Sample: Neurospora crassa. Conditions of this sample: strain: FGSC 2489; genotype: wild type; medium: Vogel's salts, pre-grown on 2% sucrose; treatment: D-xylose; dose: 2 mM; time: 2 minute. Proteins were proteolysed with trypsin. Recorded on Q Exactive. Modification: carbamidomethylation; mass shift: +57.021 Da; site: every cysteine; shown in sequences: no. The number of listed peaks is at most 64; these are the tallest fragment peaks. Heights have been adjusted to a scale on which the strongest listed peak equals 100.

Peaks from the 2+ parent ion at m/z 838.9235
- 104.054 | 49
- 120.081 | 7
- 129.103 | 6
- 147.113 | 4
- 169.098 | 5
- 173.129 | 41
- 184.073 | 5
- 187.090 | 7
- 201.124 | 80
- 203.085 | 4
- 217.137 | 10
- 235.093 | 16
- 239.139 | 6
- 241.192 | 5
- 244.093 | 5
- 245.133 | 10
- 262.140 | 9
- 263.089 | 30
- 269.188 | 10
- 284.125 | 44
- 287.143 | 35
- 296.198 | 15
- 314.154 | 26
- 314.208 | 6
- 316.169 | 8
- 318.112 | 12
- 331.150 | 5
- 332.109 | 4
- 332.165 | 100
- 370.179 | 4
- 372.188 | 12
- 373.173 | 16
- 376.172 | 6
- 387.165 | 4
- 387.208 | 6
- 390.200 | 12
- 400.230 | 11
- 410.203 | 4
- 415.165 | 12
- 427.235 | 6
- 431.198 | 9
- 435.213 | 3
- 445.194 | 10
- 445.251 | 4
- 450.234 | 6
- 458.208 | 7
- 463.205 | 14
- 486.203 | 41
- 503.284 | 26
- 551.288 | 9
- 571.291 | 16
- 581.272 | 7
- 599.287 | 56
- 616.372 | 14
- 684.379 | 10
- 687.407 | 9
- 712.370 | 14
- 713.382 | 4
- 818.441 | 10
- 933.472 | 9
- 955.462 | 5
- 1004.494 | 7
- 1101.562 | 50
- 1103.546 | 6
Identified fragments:
| m/z | ion |
|---|---|
| 147.113 | y1 +K |
| 262.140 | y2 +D |
| 390.200 | y3 +Q |
| 503.284 | y4 +I |
| 616.372 | y5 +L |
| 687.407 | y6 +A |
| 818.441 | y7 +M |
| 933.472 | y8 +D |
| 1101.562 | y10 +PA |
| 551.288 | y10²⁺ |
| 201.124 | b2 +SL |
| 332.165 | b3 +M |
| 463.205 | b4 +M |
| 129.103 | y1-H2O |
| 372.188 | y3-H2O |
| 373.173 | y3-NH3 |
| 314.154 | b3-H2O |
| 445.194 | b4-H2O |
| 173.129 | a2 |
| 435.213 | a4 |
| 169.098 | int. PA |
| 203.085 | int. MA |
| 217.137 | int. LM-CO |
| 235.093 | int. MM-CO |
| 244.093 | int. QD |
| 245.133 | int. LM |
| 263.089 | int. MM |
| 284.125 | int. PAD |
| 316.169 | int. MAL |
| 318.112 | int. ADM |
| 376.172 | int. LMM |
| 415.165 | int. PADM |
| 431.198 | int. DMAL |
| 486.203 | int. PADMA |
| 599.287 | int. PADMAL |
| 104.054 | imm. M |
Candidate peptides:
  SLMMLPADMALIQDK | 99%
Calculated monoisotopic mass: 1675.8347 Da | Precursor error: -1.4 ppm | Cleavages seen: 12 of 14 | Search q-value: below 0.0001 | Protein: Cytochrome c peroxidase, mitochondrial (ccp-1, Q7SDV9) | Position in protein: 296-310 | Order not shown by the fragments: S1-L2, P6-A7